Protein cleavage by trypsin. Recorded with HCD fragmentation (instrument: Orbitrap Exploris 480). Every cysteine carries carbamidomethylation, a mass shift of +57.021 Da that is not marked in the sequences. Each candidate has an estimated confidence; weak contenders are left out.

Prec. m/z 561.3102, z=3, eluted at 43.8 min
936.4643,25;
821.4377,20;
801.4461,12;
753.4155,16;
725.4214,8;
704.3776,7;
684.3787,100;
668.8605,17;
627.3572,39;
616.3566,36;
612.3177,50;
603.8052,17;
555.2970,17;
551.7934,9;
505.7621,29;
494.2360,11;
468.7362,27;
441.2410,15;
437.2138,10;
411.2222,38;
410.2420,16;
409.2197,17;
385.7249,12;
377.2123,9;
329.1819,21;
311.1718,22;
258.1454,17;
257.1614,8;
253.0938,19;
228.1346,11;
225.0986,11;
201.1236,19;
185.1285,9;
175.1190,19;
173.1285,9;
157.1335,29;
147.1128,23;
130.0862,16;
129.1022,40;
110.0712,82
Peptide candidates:
#1 RVFVNHQEVNLAQK, secure, 99%
Mass error: +1.7 ppm; Explained intensity: 55%; Backbone bonds with an ion: 9 of 13; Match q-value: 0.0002; Measured neutral mass: 1680.909 Da
Fragment annotation: 110.0712 -> imm(H), 612.3177 -> b10^2, 129.1022 -> y1-H2O, 616.3566 -> b5, 505.7621 -> b8^2, 157.1335 -> internal LA-CO, 147.1128 -> y1, 329.1819 -> y3-NH3, 603.8052 -> b10-NH3^2, 555.2970 -> b9^2, 668.8605 -> b11^2, 258.1454 -> y2-NH3, 753.4155 -> b6, 130.0862 -> y1-NH3, 441.2410 -> b7^2, 801.4461 -> y7, 228.1346 -> internal NL, 494.2360 -> internal HQEV, 185.1285 -> internal LA, 377.2123 -> b6^2, 257.1614 -> y2-H2O, 725.4214 -> a6, 704.3776 -> b12^2